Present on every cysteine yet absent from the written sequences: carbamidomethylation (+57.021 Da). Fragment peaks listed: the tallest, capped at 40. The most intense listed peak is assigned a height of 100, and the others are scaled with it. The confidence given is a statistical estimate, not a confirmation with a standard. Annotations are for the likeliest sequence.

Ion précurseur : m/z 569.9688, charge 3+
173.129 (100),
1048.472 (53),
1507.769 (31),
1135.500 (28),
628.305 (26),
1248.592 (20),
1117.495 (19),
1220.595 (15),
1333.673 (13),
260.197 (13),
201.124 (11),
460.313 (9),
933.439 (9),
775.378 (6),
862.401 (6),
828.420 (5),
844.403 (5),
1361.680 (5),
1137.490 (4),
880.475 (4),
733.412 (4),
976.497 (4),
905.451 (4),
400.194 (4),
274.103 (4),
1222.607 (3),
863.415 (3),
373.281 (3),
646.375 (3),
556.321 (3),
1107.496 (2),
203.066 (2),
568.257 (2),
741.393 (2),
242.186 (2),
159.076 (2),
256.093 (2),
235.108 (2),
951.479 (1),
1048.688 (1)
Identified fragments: y2 +LK at 260.20 | y3 +L at 373.28 | y4 +S at 460.31 | y6 +AD at 646.38 | y7 +S at 733.41 | y8 +F at 880.48 | y14 at 1507.77 | b2 +SL at 201.12 | b8 at 828.42 | b12 at 1248.59 | y2-18 at 242.19 | a2 at 173.13 | a12 at 1220.60 | internal SA at 159.08 | internal DS at 203.07 | internal FS at 235.11 | internal SAD-18 at 256.09 | internal SAD at 274.10 | internal GGER at 400.19
ID: SLGGERLDFSADSLLK
Estimated confidence: 90%
Chemical formula: C74H122N20O26
Error: +0.4 ppm
Cleavages seen: 7 of 15
Peptide ends: one end was not made by the enzyme
Stretches of unproven order: S1-L2, G3-D8, A11-D12, L15-K16

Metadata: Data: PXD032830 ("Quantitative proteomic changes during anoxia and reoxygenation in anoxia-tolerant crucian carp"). Sample details: organism: Carassius carassius. Digested with trypsin. The spectra were recorded on Q Exactive.